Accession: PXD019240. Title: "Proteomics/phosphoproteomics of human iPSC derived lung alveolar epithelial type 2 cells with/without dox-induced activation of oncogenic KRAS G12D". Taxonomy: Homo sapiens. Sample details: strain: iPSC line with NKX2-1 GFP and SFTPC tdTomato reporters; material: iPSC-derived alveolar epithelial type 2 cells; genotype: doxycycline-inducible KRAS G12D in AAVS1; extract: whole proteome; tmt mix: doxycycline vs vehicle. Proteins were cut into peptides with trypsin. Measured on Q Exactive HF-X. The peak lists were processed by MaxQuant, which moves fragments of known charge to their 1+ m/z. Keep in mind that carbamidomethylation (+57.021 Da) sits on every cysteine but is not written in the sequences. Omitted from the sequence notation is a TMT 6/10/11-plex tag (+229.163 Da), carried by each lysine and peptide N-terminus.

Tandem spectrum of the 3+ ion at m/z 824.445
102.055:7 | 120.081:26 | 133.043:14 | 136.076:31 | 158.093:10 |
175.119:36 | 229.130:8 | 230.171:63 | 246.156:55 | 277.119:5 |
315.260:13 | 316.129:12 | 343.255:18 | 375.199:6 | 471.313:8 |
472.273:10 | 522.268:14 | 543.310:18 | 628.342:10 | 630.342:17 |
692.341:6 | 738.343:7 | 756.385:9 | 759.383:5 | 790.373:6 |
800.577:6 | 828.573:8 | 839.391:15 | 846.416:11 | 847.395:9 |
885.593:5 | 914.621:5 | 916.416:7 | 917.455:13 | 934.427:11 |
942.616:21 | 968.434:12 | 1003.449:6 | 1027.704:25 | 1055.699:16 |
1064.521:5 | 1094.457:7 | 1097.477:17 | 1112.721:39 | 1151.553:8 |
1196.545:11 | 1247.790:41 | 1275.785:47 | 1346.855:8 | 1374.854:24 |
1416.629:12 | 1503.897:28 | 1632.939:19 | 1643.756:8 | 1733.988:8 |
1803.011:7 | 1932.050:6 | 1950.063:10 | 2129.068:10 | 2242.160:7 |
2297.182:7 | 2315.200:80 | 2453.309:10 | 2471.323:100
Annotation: 102.055: imm E | 120.081: imm F | 136.076: imm Y | 158.093: y1-NH3+ | 175.119: y1+ | 229.130: y2-NH3+ | 230.171: whole tag | 246.156: y2+ | 277.119: EF internal | 315.260: a1+ | 343.255: b1+ | 375.199: y3+ | 471.313: b2+ | 522.268: y4+ | 738.343: y6+ | 800.577: a3+ | 828.573: b3+ | 839.391: y7+ | 885.593: b4+ | 914.621: a5+ | 942.616: b5+ | 968.434: y8+ | 1027.704: a6+ | 1055.699: b6+ | 1097.477: y9+ | 1112.721: b7+ | 1196.545: y10+ | 1247.790: a8+ | 1275.785: b8+ | 1346.855: a9+ | 1374.854: b9+ | 1416.629: y12+ | 1503.897: b10+ | 1632.939: b11+ | 1643.756: y15+ | 1733.988: b12+ | 1803.011: b13-H2O+ | 1932.050: b14-H2O+ | 1950.063: b14+ | 2129.068: y17+ | 2471.323: precursor+
Putative IDs:
  LQKGGLGYVEETSEFEAR (prob. 99%)
Formula: C104[13C]8H177N25[15N]2O35 | Calculated monoisotopic mass: 2470.3109 Da | Bonds covered: 16 of 17 | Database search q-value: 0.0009 | Protein match: Tyrosine-protein kinase BAZ1B (BAZ1B, Q9UIG0) | Residues: 1066-1083 | Protein's organism: Homo sapiens | Order not fixed by the main ion series: S13-E14